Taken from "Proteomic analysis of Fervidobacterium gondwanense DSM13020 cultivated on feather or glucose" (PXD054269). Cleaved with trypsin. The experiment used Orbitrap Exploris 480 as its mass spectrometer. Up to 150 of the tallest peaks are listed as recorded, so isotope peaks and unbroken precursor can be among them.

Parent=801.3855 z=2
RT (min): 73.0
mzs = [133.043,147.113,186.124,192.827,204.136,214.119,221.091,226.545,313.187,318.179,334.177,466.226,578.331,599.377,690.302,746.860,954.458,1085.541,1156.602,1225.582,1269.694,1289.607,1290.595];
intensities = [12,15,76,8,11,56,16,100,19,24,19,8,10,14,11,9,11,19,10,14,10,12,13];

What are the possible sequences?
NVVSTM[Oxidation]FNDFINGK
Confidence in the match: confident

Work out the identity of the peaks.
y1 (147.113) | a2 (186.124) | y2 (204.136) | b2 (214.119) | b3 (313.187) | y3 (318.179) | y5 (578.331) | y8 (954.458) | y11-CH4SO (1225.582) | y11 (1289.607)

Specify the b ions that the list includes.
b2 and b3.